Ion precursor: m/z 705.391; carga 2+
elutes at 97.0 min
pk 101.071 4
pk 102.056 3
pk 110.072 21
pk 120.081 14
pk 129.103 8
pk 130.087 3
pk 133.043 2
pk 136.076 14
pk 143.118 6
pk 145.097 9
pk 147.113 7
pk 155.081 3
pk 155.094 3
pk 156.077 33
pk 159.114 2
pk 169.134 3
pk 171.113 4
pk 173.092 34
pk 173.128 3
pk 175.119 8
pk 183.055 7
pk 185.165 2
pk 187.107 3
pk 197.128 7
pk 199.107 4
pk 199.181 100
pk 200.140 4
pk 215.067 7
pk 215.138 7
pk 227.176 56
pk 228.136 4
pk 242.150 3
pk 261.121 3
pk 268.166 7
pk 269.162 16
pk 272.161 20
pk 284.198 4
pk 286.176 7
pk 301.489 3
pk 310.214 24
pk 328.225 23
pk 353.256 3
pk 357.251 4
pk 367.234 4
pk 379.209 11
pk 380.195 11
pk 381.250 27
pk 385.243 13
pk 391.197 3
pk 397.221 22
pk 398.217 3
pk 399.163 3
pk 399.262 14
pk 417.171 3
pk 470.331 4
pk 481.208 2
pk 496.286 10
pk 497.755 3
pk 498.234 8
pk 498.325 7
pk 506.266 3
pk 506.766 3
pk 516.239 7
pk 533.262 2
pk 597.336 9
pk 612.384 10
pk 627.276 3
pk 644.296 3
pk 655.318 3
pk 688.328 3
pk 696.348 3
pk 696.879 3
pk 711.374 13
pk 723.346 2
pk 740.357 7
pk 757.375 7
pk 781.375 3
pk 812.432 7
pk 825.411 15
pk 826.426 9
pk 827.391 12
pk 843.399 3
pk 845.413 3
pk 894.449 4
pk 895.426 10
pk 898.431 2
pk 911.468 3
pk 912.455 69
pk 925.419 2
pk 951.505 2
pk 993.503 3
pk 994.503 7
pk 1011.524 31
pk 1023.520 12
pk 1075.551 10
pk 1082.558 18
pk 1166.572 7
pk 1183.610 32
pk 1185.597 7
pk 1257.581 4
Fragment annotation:
y1 +H	156.08
y2 +I	269.16
y3 +Q	397.22
y4 +V	496.29
y5 +T	597.34
y6 +N	711.37
y8 +SN	912.46
y9 +V	1011.52
y9++	506.27
y10 +A	1082.56
y11 +T	1183.61
b2 +LI	227.18
b3 +T	328.23
b4 +A	399.26
b5 +V	498.33
y3-H2O	379.21
y3-NH3	380.20
y8-H2O	894.45
y8-NH3	895.43
y9-H2O	993.50
y9-NH3	994.50
y9-NH3++	497.76
y11-NH3	1166.57
b3-H2O	310.21
b4-H2O	381.25
a2	199.18
a5	470.33
precursor-NH3++	696.88
internal AV-CO	143.12
internal TA-CO	145.10
internal TA-H2O	155.08
internal VS-CO	159.11
internal AV	171.11
internal TA	173.09
internal VS	187.11
internal IT-H2O	197.13
internal VQ-CO	200.14
internal IT	215.14
internal VQ	228.14
internal QI	242.15
internal ITA-H2O	268.17
internal TAV	272.16
internal ITA	286.18
internal ITAV	385.24
internal SNNT	417.17
immonium Q	101.07
immonium H	110.07
y9++ 13C	506.77
Interpretation: LITAVSNNTVQIH
Chance of being right: 0.99
Modified residues: none | Formula: C61H104N18O20 | Calculated mass: 1408.7674 Da | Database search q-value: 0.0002 | Source protein: WD repeat and HMG-box DNA-binding protein 1 (WDHD1, A0A1D5PDL4) | Residues: 67-79

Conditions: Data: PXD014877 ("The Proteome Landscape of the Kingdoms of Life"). Protein digestion was performed with trypsin. Fragment spectra were generated by HCD and measured on Q Exactive.